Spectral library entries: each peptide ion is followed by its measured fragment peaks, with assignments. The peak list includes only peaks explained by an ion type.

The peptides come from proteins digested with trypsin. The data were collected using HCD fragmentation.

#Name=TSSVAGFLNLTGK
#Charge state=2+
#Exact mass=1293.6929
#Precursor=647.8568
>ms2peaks
> 120.081, 98 <immonium F>
> 129.102, 262 <y1-H2O>
> 130.086, 168 <y1-NH3>
> 143.118, 30 <internal-VA-CO>
> 147.113, 254 <y1>
> 161.092, 332 <a2>
> 171.077, 220 <b2-H2O>
> 171.113, 38 <internal-VA>
> 187.108, 143 <y2-NH3>
> 189.087, 268 <b2>
> 200.139, 63 <internal-LN-CO>
> 204.134, 156 <y2>
> 228.134, 110 <internal-LN>
> 258.109, 663 <b3-H2O>
> 261.158, 32 <internal-FL>
> 276.119, 121 <b3>
> 276.135, 63 <internal-AGF>
> 305.182, 261 <y3>
> 311.170, 47 <internal-NLT-H2O>
> 318.181, 46 <internal-GFL>
> 329.182, 127 <internal-NLT>
> 357.177, 212 <b4-H2O>
> 389.217, 35 <internal-AGFL>
> 400.256, 29 <y4-H2O>
> 418.267, 159 <y4>
> 428.214, 31 <b5-H2O>
> 432.224, 50 <internal-GFLN>
> 515.283, 51 <y5-NH3>
> 532.309, 265 <y5>
> 645.394, 236 <y6>
> 792.464, 191 <y7>
> 832.454, 30 <y8-NH3>
> 849.483, 769 <y8>
> 902.509, 39 <y9-H2O>
> 903.495, 45 <y9-NH3>
> 920.520, 999 <y9>
> 1019.587, 175 <y10>
> 1106.619, 229 <y11>
$$$$
Reliability: 99%